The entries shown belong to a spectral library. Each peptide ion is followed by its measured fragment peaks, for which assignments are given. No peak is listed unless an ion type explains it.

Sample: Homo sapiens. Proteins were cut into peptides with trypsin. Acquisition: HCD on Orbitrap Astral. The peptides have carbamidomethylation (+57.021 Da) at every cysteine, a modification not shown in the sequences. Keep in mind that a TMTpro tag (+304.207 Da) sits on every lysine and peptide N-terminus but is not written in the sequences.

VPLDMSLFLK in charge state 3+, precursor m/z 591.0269
120.080 : 29% "imm. F"
201.124 : 5% "int. SL"
326.169 : 22% "int. PLD"
376.288 : 9% "a1+"
404.283 : 100% "b1+"
451.319 : 83% "y1+"
501.332 : 4% "b2+"
564.401 : 64% "y2+"
614.419 : 42% "b3+"
711.475 : 24% "y3+"
729.445 : 62% "b4+"
860.482 : 5% "b5+"
893.574 : 11% "y5-H2O+"
929.511 : 63% "b6-H2O+"
How sure: very high, 99%

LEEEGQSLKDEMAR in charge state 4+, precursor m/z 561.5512
158.092 : 10% "y1-NH3+"
175.118 : 30% "y1+"
186.087 : 15% "int. GQ"
229.128 : 10% "y2-NH3+"
241.081 : 24% "int. EE-H2O"
246.157 : 11% "y2+"
259.092 : 21% "int. EE"
305.213 : 36% "whole tag"
377.196 : 23% "y3+"
390.303 : 16% "a1+"
418.298 : 85% "b1+"
488.229 : 10% "y4-H2O+"
506.237 : 39% "y4+"
519.348 : 21% "a2+"
527.286 : 70% "y6++"
547.340 : 94% "b2+"
583.829 : 39% "y7++"
618.342 : 15% "y8-H2O++"
621.266 : 41% "y5+"
627.344 : 99% "y8++"
633.425 : 11% "int. SLK"
648.384 : 12% "a3+"
658.374 : 11% "b3-H2O+"
676.383 : 100% "b3+"
682.862 : 24% "y9-NH3++"
691.373 : 14% "y9++"
710.878 : 9% "y10-H2O++"
711.370 : 15% "y10-NH3++"
719.887 : 42% "y10++"
787.415 : 12% "b4-H2O+"
805.426 : 30% "b4+"
862.443 : 15% "b5+"
How sure: very high, 99%